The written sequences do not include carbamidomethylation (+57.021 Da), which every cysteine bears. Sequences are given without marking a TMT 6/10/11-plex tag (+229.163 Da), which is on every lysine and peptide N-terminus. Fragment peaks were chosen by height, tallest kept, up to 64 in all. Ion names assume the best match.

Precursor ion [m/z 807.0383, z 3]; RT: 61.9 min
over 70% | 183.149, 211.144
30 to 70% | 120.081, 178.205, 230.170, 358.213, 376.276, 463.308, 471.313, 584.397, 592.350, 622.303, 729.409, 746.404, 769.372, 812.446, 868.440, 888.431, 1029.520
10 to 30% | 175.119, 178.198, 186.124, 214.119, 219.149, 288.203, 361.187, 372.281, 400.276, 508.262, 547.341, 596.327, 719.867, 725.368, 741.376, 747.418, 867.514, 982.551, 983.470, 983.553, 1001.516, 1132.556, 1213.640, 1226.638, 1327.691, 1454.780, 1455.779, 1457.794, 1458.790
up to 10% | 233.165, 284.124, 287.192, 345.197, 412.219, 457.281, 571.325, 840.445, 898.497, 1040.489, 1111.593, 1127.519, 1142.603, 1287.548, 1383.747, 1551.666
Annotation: y1 +R 175.119, y5 596.327, y6 +E 725.368, y7 +Y 888.431, y8 +L 1001.516, y9 +M 1132.556, y13 1551.666, b1 +D 345.197, b2 +Y 508.262, b3 +N 622.303, b4 +F 769.372, b5 +V 868.440, b6 +N[Deamidated] 983.470, b7 +G 1040.489, b8 +S 1127.519, b9 +C 1287.548, a4 741.376, a5 840.445, NFV internal 361.187, Imm-F 120.081, tag ion 230.170
Shortlist:
1. DYNFVN[Deamidated]GSCMLYEANHVR (confidence 0.98)
Mods: deamidation on N6
Formula: C102[13C]4H156N27[15N]O33S2
Theoretical neutral mass: 2418.0936 Da
Error: -0.2 ppm
Share of listed intensity explained: 31%
Backbone bonds with an ion: 14 of 17
Measured neutral mass: 2418.093 Da
Residues whose order the peaks leave open: A14-V17

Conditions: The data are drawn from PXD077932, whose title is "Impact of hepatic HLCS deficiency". Organism: Mus musculus. Conditions of this sample: run type: fraction series; material: liver; genotype: Hlcs floxed; time: 24 h fasted; tmt mix: eGFP-injected control and iCre-injected Hlcs liver knockout; fraction: 16. Cleaved with trypsin. MS/MS on Orbitrap Fusion Lumos, fragmentation by HCD.